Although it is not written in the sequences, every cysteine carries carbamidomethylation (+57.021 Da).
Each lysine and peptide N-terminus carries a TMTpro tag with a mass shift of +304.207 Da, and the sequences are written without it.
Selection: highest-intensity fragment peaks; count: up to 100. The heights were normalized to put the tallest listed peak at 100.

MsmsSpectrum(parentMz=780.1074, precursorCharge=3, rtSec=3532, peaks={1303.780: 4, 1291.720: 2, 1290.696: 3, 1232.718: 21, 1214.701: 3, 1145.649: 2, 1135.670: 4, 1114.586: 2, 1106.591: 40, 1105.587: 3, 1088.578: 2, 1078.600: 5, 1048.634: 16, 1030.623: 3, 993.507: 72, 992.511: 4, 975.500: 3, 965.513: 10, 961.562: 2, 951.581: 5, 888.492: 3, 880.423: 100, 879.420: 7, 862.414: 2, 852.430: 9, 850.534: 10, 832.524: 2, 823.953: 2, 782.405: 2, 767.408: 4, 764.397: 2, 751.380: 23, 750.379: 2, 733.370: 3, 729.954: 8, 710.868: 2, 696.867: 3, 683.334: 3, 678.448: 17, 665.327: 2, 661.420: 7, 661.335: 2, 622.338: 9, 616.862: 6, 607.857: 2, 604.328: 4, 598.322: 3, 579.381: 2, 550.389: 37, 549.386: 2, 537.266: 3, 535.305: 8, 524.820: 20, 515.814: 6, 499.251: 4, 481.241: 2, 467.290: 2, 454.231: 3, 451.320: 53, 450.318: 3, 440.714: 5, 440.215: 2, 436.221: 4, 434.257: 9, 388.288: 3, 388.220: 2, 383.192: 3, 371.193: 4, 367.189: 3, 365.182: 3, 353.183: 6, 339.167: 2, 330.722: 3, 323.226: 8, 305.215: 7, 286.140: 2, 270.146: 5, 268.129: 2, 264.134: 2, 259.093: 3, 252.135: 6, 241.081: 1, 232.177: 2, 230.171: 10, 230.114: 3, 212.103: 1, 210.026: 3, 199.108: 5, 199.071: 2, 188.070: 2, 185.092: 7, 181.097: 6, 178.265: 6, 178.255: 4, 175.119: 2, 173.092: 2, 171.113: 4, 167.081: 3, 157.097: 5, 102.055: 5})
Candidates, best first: {"ETSEELLPSPTATQVK": "99%"}
PTMs: only the fixed ones
Molecular formula: C90[13C]14H174N20[15N]4O35
Precursor mass error: +3.4 ppm
Cleavages seen: 14 of 15
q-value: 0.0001
Protein: NADH dehydrogenase [ubiquinone] 1 alpha subcomplex assembly factor 2 (Ndufaf2, Q59J78)
Organism: Mus musculus
Order not shown by the fragments: A12-T13
Explained peaks:
- b5, 880.423
- b6, 993.507
- y1, 451.320
- b7, 1106.591
- y2, 550.389
- b4, 751.380
- y9, 1232.718
- y7++, 524.820
- y3, 678.448
- y7, 1048.634
- y5, 850.534
- a6, 965.513
- b3, 622.338
- b1, 434.257
- a5, 852.430
- y11++, 729.954
- b2, 535.305
- y3-NH3, 661.420
- cleaved tag, 305.215
- internal PS, 185.092
- internal PTA-H2O, 252.135
- y9++, 616.862
- internal PT-H2O, 181.097
- y7-H2O++, 515.814
- y6, 951.581
- immonium E, 102.055
- a7, 1078.600
- internal PT, 199.108
- internal PS-CO, 157.097
- internal PTA, 270.146
- y8, 1135.670
- internal PTATQ, 499.251
- b3-H2O, 604.328
- internal PT-CO, 171.113
- internal PTAT, 371.193
- internal PSPT, 383.192
- internal TQ, 230.114
- internal EE, 259.093
- b6-H2O, 975.500
- y7-H2O, 1030.623
- y9-H2O, 1214.701
- b4-H2O, 733.370
- internal PS-H2O, 167.081
- internal PTATQV, 598.322
- internal PSPTA, 454.231
- b5-H2O, 862.414
- y5-H2O, 832.524
- y9-H2O++, 607.857
- internal TA, 173.092
- b7-H2O, 1088.578
- internal SPT-H2O, 268.129
- y6-H2O++, 467.290
- internal SPT, 286.140
- internal TQ-H2O, 212.103
- internal EE-H2O, 241.081

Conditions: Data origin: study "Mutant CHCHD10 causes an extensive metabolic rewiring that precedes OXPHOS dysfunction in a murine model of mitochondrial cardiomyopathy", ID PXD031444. Organism(s): Mus musculus. Sample conditions: material: heart. Protease used: trypsin. The instrument in this experiment was Orbitrap Fusion Lumos; ions were fragmented by HCD.